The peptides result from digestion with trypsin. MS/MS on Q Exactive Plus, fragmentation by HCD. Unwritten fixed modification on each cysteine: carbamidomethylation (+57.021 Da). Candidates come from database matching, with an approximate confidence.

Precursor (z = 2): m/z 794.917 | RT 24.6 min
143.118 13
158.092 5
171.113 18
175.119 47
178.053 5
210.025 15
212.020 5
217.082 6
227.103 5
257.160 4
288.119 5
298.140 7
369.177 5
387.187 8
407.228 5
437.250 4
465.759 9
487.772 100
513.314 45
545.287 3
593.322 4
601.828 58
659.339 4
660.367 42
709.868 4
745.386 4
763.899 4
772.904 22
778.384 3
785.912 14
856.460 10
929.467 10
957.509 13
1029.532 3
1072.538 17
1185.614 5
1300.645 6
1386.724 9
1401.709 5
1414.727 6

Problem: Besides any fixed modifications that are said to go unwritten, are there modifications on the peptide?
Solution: No, none.

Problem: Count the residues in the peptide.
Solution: 15 amino acid residues.

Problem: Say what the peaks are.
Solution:
- y9²⁺, 487.772
- y11²⁺, 601.828
- y1, 175.119
- y6, 660.367
- b2, 171.113
- y10-NH3, 1072.538
- precursor-H2O²⁺, 785.912
- y9-NH3, 957.509
- a2, 143.118
- y8-NH3, 856.460
- b9, 929.467
- a14, 1386.724
- b4, 387.187
- b14, 1414.727
- y12-NH3, 1300.645
- TD internal, 217.082
- y11-NH3, 1185.614
- b4-H2O, 369.177
- y13-NH3, 1401.709
- ATD internal, 288.119
- y1-NH3, 158.092
- y13²⁺, 709.868
- y8²⁺, 437.250
- y12²⁺, 659.339
- y11-NH3²⁺, 593.322
- y14²⁺, 745.386
- y2-NH3, 257.160
- y10²⁺, 545.287

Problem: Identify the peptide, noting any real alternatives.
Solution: VATDLDTGRPSTTVR (0.99)

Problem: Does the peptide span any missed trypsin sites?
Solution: No missed cleavages.

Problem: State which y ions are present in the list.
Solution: y1, y6, y8, y9, y10, y11, y12, y13 and y14.